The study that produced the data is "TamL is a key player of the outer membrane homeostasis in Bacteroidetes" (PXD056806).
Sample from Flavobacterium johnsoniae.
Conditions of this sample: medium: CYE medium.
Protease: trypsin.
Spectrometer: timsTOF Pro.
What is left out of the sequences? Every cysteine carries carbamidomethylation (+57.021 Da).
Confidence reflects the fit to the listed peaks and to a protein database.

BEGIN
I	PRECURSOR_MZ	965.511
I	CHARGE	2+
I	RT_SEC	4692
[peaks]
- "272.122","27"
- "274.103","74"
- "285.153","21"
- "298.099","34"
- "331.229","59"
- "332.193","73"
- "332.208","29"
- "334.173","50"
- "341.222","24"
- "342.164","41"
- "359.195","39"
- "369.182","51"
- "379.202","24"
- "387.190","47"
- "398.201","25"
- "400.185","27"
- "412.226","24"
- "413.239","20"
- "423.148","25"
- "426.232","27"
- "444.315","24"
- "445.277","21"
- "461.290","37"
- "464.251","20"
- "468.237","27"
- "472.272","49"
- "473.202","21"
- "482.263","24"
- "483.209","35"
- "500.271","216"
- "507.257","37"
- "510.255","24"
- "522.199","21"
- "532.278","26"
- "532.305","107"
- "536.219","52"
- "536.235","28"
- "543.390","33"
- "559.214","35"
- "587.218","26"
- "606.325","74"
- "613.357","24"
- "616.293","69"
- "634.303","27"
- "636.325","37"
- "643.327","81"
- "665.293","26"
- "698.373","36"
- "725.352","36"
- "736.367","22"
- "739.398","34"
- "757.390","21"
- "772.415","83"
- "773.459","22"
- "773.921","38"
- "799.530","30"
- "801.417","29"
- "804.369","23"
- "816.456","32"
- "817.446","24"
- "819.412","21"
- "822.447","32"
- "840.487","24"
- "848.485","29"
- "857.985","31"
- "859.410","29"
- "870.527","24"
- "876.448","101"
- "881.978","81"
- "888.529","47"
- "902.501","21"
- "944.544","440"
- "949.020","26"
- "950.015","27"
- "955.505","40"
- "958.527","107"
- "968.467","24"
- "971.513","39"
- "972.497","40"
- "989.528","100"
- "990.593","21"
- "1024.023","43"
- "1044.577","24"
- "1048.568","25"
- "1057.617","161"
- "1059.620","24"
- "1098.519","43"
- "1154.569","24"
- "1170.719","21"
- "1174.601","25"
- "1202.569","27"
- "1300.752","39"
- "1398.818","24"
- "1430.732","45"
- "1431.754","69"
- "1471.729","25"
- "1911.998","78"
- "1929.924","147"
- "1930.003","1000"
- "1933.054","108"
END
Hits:
1) SEGLIGSLEDIGNISIANK 90%
Calculated monoisotopic mass: 1929.0055 Da | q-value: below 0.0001 | Protein match: Cobalt-zinc-cadmium resistance protein CzcA (SAMN05444388_1253, A0A1M6Y2J2) | Taxon: Flavobacterium johnsoniae | Order not fixed by the main ion series: S1-G3, G6-E9, D10-I11, G12-I14, A17-K19
Peak annotations: 274.103 b3+, 332.193 y3+, 359.195 a4+, 369.182 b4-H2O+, 387.190 b4+, 445.277 y4+, 472.272 a5+, 482.263 b5-H2O+, 500.271 b5+, 532.305 y5+, 739.398 b8-H2O+, 772.415 y15++, 816.456 y8+, 1044.577 y10+, 1430.732 y14+, 1930.003 parent+